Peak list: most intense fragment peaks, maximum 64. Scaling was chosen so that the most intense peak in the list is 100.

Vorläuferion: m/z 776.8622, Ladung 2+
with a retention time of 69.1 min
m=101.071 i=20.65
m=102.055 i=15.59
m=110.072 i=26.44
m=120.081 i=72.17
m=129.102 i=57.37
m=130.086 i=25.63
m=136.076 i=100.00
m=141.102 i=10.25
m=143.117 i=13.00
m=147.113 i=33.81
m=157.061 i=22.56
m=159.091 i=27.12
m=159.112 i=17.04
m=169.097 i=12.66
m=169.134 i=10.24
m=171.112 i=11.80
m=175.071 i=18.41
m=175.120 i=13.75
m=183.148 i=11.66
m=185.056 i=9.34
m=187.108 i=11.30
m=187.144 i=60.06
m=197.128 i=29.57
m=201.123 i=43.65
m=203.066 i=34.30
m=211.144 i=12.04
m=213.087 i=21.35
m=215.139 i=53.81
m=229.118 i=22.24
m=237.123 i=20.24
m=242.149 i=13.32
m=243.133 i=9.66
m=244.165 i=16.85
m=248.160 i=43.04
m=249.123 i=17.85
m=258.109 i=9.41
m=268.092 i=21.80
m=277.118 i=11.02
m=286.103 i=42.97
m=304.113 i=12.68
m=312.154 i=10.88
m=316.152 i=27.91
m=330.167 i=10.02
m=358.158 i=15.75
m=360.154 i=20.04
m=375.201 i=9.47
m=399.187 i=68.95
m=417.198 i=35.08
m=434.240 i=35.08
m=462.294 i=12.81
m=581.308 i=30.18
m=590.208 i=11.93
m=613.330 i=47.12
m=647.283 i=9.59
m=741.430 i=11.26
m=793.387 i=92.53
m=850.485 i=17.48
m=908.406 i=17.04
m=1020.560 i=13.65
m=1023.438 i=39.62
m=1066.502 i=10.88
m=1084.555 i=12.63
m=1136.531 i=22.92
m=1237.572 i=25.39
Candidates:
#1 SDITIDDPDFWTK [confident, 99%]
Modifications: none
Theoretical neutral mass: 1551.7093 Da
Mass error: +0.3 ppm
Bonds covered: 9 of 12
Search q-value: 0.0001
Protein: Kismet, isoform C (kis, B7Z002)
Position in protein: 2580-2592
Observed mass: 1551.710 Da
Ion assignments:
m=101.071 i=20.65 ?
m=102.055 i=15.59 ?
m=110.072 i=26.44 ?
m=120.081 i=72.17 immonium F
m=129.102 i=57.37 y1-H2O
m=130.086 i=25.63 y1-NH3
m=136.076 i=100.00 ?
m=141.102 i=10.25 ?
m=143.117 i=13.00 ?
m=147.113 i=33.81 y1
m=157.061 i=22.56 ?
m=159.091 i=27.12 immonium W
m=159.112 i=17.04 ?
m=169.097 i=12.66 ?
m=169.134 i=10.24 ?
m=171.112 i=11.80 ?
m=175.071 i=18.41 a2
m=175.120 i=13.75 ?
m=183.148 i=11.66 ?
m=185.056 i=9.34 b2-H2O
m=187.108 i=11.30 ?
m=187.144 i=60.06 IT-CO internal
m=197.128 i=29.57 IT-H2O internal
m=201.123 i=43.65 DI-CO internal
m=203.066 i=34.30 b2
m=211.144 i=12.04 ?
m=213.087 i=21.35 DP internal
m=215.139 i=53.81 IT internal
m=229.118 i=22.24 DI internal
m=237.123 i=20.24 ?
m=242.149 i=13.32 ?
m=243.133 i=9.66 ?
m=244.165 i=16.85 ?
m=248.160 i=43.04 y2
m=249.123 i=17.85 ?
m=258.109 i=9.41 ?
m=268.092 i=21.80 ?
m=277.118 i=11.02 ?
m=286.103 i=42.97 ?
m=304.113 i=12.68 ?
m=312.154 i=10.88 DIT-H2O internal
m=316.152 i=27.91 b3
m=330.167 i=10.02 DIT internal
m=358.158 i=15.75 ?
m=360.154 i=20.04 PDF internal
m=375.201 i=9.47 ?
m=399.187 i=68.95 b4-H2O
m=417.198 i=35.08 b4
m=434.240 i=35.08 y3
m=462.294 i=12.81 ?
m=581.308 i=30.18 y4
m=590.208 i=11.93 ?
m=613.330 i=47.12 ?
m=647.283 i=9.59 PDFWT internal
m=741.430 i=11.26 ?
m=793.387 i=92.53 y6
m=850.485 i=17.48 ?
m=908.406 i=17.04 ?
m=1020.560 i=13.65 ?
m=1023.438 i=39.62 y8
m=1066.502 i=10.88 ?
m=1084.555 i=12.63 ?
m=1136.531 i=22.92 y9
m=1237.572 i=25.39 y10

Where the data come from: organism=Drosophila melanogaster. Digestion enzyme: trypsin. MS instrument: Q Exactive | fragmentation: HCD.